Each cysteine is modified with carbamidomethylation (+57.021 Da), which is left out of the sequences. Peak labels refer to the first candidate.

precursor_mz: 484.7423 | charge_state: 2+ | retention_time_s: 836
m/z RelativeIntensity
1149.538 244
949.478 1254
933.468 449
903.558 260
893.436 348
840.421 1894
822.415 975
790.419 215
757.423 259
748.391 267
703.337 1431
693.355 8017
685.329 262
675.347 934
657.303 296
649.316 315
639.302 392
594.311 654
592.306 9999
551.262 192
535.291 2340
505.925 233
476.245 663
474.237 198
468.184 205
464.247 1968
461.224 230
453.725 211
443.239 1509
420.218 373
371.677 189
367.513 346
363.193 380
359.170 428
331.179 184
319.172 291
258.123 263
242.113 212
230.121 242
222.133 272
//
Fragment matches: {"y4": 464.25, "y5": 535.29, "y6": 592.31, "y7": 693.36, "y8": 840.42, "y7-H2O": 675.35, "y8-H2O": 822.42, "b3-H2O": 258.12, "b4-H2O": 359.17}
First choice: GAFTGATSTR
Certainty: near certain, 99%
Modified residues: none
Elemental formula: C40H65N13O15
Precursor mass error: -2.3 ppm
Matched intensity: 68%
Cleavages seen: 5 of 9
Order not fixed by the main ion series: G1-A2, T7-R10

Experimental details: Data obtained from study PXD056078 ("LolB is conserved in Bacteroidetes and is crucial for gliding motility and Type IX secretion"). Biological source: Flavobacterium johnsoniae. enzyme=trypsin. Note that the instrument was timsTOF Pro.